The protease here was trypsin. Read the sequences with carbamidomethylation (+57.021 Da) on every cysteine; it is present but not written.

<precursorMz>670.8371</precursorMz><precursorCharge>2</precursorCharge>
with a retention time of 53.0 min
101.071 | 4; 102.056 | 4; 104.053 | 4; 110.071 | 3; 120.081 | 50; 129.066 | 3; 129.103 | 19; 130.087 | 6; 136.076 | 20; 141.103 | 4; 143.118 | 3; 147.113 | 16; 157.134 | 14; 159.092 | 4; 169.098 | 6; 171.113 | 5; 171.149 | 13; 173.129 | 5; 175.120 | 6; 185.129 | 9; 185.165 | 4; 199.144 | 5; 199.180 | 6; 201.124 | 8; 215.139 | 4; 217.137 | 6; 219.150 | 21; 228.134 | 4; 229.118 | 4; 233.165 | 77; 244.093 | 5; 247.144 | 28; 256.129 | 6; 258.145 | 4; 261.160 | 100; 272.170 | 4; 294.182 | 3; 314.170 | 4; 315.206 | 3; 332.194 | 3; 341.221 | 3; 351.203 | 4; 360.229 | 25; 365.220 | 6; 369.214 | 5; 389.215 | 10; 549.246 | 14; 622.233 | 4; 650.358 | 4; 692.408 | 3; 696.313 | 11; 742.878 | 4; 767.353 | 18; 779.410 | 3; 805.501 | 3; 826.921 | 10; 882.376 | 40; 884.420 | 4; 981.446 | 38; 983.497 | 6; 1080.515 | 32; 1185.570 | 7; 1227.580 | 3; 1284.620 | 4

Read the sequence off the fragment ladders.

The neutral mass of the precursor (m/z 670.8371, 2+) is 1339.660 Da.

Reading the y ions from the C-terminus, with water plus a proton (19.018) as the start:
y1 147.113: +128.095 = K
y3 332.194: +185.081 = perhaps A + N, or G + Q (order unknown)
y4 389.215: +57.021 = G
y5 549.246: +160.031 = C(+57.02)
y6 696.313: +147.067 = F
y7 767.353: +71.040 = A
y8 882.376: +115.023 = D
y9 981.446: +99.070 = V
y11 1227.580: +246.134 = perhaps F + V (order unknown)
From the last y ion up to MH+: 113.09 = L/I

Start at 1.007 (a proton) and follow the b series from the N-terminus:
b2 261.160: +260.153 = perhaps F + L/I (order unknown)
b3 360.229: +99.069 = V
b(n) 1080.515: +720.286 = a gap (residues unknown)
Last b -> MH+ - H2O (whole peptide): 242.14 = perhaps E + L/I, or K + N (order unknown)

Joining the ladders at b 261.160 and y 1227.580: 147.07 = F
Joining the ladders at b 1080.515 and y 332.194: 71.03 = A
Joining the ladders at b 1080.515 and y 147.113: 114.05 = N

For the matched peptide, LFVVDAFCGANK, the calculated mass is 1339.659 Da. The ladders do not distinguish L from I.

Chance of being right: 0.99
Assigned peaks: 101.071 (int. GA-CO), 120.081 (imm(F)), 129.066 (int. GA), 129.103 (y1-H2O), 130.087 (y1-NH3), 147.113 (y1), 171.149 (int. VV-CO), 199.144 (int. VV), 219.150 (int. FV-CO), 233.165 (a2), 247.144 (int. FV), 261.160 (b2), 314.170 (int. VVD), 332.194 (y3), 360.229 (b3), 389.215 (y4), 549.246 (y5), 696.313 (y6), 767.353 (y7), 882.376 (y8), 981.446 (y9), 1080.515 (b10), 1227.580 (y11)